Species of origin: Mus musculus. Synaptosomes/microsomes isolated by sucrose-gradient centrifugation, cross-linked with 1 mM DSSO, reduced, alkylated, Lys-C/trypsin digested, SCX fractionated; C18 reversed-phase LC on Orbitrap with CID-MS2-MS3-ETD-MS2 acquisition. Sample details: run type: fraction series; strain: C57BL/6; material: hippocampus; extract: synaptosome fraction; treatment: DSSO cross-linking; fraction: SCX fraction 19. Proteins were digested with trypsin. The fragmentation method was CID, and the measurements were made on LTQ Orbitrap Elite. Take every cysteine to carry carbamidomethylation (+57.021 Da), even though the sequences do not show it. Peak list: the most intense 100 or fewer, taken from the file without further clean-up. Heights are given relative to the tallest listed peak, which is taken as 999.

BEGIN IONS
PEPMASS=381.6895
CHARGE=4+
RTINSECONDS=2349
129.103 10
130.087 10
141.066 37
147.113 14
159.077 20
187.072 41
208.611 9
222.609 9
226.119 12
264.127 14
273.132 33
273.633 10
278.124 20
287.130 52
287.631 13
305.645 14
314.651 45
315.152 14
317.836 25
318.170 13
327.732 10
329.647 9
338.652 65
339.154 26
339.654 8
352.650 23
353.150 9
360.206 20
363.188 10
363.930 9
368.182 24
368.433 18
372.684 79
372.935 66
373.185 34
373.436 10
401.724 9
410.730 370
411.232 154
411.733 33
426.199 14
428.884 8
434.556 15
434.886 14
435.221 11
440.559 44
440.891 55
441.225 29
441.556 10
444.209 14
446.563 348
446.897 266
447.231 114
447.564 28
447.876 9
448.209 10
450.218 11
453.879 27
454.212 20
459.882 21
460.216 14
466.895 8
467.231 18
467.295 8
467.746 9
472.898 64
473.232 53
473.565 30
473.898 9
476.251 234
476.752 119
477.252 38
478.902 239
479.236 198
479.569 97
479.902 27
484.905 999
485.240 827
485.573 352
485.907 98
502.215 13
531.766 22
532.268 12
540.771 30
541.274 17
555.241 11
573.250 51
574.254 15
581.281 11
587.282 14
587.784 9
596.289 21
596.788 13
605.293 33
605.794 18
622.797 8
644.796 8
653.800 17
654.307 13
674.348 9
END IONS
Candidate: ADKEEMTRLSTDK
Certainty: very strong, 99%
Calculated mass: 1522.7297 Da | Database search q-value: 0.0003 | Source protein: V-type proton ATPase subunit C 1 (Atp6v1c1, Q9Z1G3) | Species: Mus musculus | Precursor neutral mass: 1522.729 Da | Order taken from the database: R8-L9, T11-D12
Peak identities: 129.103 (y1-18) | 130.087 (y1-17) | 147.113 (y1) | 159.077 (a2) | 187.072 (b2) | 222.609 (b4^2) | 278.124 (b5-18^2) | 287.130 (b5^2) | 287.631 (b5^2+i) | 317.836 (y8^3) | 318.170 (y8^3+i) | 352.650 (b6^2) | 353.150 (b6^2+i) | 360.206 (y6^2) | 363.188 (y3) | 363.930 (y12^4) | 401.724 (y7-18^2) | 410.730 (y7^2) | 411.232 (y7^2+i) | 411.733 (y7^2+2i) | 426.199 (b4-18) | 444.209 (b4) | 446.563 (y11^3) | 446.897 (y11^3+i) | 447.231 (y11^3+2i) | 447.564 (y11^3+3i) | 450.218 (y4) | 459.882 (b12^3) | 460.216 (b12^3+i) | 476.251 (y8^2) | 476.752 (y8^2+i) | 477.252 (y8^2+2i) | 484.905 (y12^3) | 485.240 (y12^3+i) | 485.573 (y12^3+2i) | 485.907 (y12^3+3i) | 502.215 (internal DKEE) | 531.766 (y9-18^2) | 532.268 (y9-18^2+i) | 540.771 (y9^2) | 541.274 (y9^2+i) | 555.241 (b5-18) | 573.250 (b5) | 574.254 (b5+i) | 581.281 (b10^2) | 596.289 (y10-18^2) | 596.788 (y10-18^2+i) | 605.293 (y10^2) | 605.794 (y10^2+i) | 622.797 (b11-18^2)